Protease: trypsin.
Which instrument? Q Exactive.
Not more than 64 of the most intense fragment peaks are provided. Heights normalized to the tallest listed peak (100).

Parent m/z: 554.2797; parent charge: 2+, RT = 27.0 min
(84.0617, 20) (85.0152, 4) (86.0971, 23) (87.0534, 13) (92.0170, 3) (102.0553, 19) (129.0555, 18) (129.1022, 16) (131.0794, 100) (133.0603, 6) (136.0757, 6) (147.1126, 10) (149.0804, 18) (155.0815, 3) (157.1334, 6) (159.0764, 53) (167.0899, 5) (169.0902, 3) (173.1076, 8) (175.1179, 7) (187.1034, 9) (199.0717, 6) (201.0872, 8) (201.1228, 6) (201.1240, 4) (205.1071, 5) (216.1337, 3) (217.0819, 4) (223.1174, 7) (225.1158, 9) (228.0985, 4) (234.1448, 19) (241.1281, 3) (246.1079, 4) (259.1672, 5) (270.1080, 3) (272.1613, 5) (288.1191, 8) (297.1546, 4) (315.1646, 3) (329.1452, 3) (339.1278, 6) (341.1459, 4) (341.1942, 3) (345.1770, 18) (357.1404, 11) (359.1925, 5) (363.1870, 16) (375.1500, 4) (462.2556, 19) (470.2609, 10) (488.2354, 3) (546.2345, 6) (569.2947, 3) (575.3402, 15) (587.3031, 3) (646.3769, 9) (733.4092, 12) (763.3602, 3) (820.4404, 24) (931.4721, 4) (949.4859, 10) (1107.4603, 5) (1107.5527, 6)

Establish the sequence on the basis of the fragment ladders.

Charge 2+ and m/z 554.2797 put the neutral mass of the precursor at 1106.545 Da.

y ladder (C-terminus first), start = water + proton (19.018):
y1 147.1126: +128.0948 = K
y2 234.1448: +87.0322 = S
y3 363.1870: +129.0422 = E
y4 462.2556: +99.0686 = V
y5 575.3402: +113.0846 = L/I
y6 646.3769: +71.0367 = A
y7 733.4092: +87.0323 = S
y8 820.4404: +87.0312 = S
y9 949.4859: +129.0455 = E
Going from the last y ion to the whole peptide (MH+): 158.07 = tentatively A + S, or G + T, order unknown

The b ions, taken from the N-terminus, build up from a proton (1.007):
b2 159.0764: +158.0691 = tentatively A + S, or G + T, order unknown
b3 288.1191: +129.0427 = E
b4 375.1500: +87.0309 = S

That gives {158.0691}ESSALVESK; these steps do not settle the rest. L is written for L/I.

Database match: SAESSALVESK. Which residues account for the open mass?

158.0691 Da is SA, whose residues add up to 158.069.
Whole peptide: calculated 1106.546 Da, measured 1106.545.

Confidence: 0.99
Interpreted peaks: 86.0971 -> immonium L/I, 102.0553 -> immonium E, 129.1022 -> y1-H2O, 131.0794 -> a2, 147.1126 -> y1, 159.0764 -> b2, 199.0717 -> internal ES-H2O, 201.0872 -> internal AE, 216.1337 -> y2-H2O, 217.0819 -> internal ES, 228.0985 -> internal SSA-H2O, 234.1448 -> y2, 246.1079 -> internal SSA, 270.1080 -> b3-H2O, 272.1613 -> internal SAL, 288.1191 -> b3, 345.1770 -> y3-H2O, 357.1404 -> b4-H2O, 359.1925 -> internal SSAL, 363.1870 -> y3, 375.1500 -> b4, 462.2556 -> y4, 575.3402 -> y5, 646.3769 -> y6, 733.4092 -> y7, 820.4404 -> y8, 931.4721 -> y9-H2O, 949.4859 -> y9, 1107.5527 -> prec